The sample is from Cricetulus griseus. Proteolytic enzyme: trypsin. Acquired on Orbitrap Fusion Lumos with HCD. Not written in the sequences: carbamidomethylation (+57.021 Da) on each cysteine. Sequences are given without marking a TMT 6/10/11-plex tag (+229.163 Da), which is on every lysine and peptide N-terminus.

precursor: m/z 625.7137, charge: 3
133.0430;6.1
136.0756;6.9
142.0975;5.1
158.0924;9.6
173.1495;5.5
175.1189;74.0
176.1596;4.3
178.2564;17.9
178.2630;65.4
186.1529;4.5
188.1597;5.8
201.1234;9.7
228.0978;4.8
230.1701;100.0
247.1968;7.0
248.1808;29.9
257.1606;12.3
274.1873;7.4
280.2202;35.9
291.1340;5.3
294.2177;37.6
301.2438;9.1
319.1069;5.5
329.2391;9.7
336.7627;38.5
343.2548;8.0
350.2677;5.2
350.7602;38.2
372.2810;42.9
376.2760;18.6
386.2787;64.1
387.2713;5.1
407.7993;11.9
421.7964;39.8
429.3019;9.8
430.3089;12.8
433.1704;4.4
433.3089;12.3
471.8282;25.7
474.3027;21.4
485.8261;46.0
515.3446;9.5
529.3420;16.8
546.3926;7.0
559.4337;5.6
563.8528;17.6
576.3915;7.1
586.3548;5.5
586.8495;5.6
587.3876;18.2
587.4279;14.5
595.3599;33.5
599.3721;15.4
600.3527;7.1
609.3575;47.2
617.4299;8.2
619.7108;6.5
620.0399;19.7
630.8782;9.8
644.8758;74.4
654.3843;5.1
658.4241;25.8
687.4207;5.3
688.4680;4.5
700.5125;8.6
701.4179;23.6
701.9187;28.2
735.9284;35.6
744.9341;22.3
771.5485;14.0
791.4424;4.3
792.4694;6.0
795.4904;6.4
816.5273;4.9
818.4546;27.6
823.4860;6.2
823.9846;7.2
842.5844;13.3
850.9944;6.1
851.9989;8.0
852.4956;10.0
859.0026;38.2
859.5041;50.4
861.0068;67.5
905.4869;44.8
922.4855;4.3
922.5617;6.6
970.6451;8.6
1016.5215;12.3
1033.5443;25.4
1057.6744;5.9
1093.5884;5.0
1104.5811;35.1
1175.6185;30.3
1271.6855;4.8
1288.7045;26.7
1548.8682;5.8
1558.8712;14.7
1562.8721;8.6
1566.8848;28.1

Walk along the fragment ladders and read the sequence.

A neutral mass of 1874.119 Da follows from the precursor at m/z 625.7137 with charge 3+.

y series read C-terminus first; origin at water plus a proton (19.018):
y1 175.1189: +156.1011 = R
y2 274.1873: +99.0684 = V
y3 387.2713: +113.0840 = L/I
y4 474.3027: +87.0314 = S
y5 587.3876: +113.0849 = L/I
y6 658.4241: +71.0365 = A
y7 818.4546: +160.0305 = C(+57.02)
y8 905.4869: +87.0323 = S
y9 1033.5443: +128.0574 = Q
y10 1104.5811: +71.0368 = A
y11 1175.6185: +71.0374 = A
y12 1288.7045: +113.0860 = L/I
Step from the last y ion to MH+: 586.42 = K(+229.16) with the terminal +229.16

Beginning at a proton (1.007), read the b ions from the N-terminus:
b1 587.4279: +586.4206 = K(+229.16) with the terminal +229.16
b2 700.5125: +113.0846 = L/I
b3 771.5485: +71.0360 = A
b4 842.5844: +71.0359 = A
b5 970.6451: +128.0607 = Q
b6 1057.6744: +87.0293 = S

The peptide in the match is KLAAQSCALSLVR, at 1874.118 Da by calculation. Note that the steps do not separate L from I.

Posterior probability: 99%
Peaks accounted for: {"175.12": "y1 +R", "274.19": "y2 +V", "387.27": "y3 +L", "474.30": "y4 +S", "587.39": "y5 +L", "658.42": "y6 +A", "818.45": "y7 +C", "905.49": "y8 +S", "1033.54": "y9 +Q", "1104.58": "y10 +A", "1175.62": "y11 +A", "1288.70": "y12 +L", "587.43": "b1 +K", "294.22": "b1 2+", "700.51": "b2 +L", "350.76": "b2 2+", "771.55": "b3 +A", "386.28": "b3 2+", "842.58": "b4 +A", "421.80": "b4 2+", "970.65": "b5 +Q", "485.83": "b5 2+", "1057.67": "b6 +S", "529.34": "b6 2+", "609.36": "b7 2+ +C", "644.88": "b8 2+ +A", "701.42": "b9 2+ +L", "744.93": "b10 2+ +S", "158.09": "y1-NH3", "257.16": "y2-NH3", "1016.52": "y9-NH3", "1271.69": "y12-NH3", "600.35": "b7-H2O 2+", "735.93": "b10-H2O 2+", "792.47": "b11-H2O 2+", "559.43": "a1", "619.71": "p-H2O 3+", "620.04": "p-NH3 3+", "201.12": "internal LS", "319.11": "internal SCA", "133.04": "immonium C(cam)", "230.17": "intact tag", "701.92": "b9 2+ M+1"}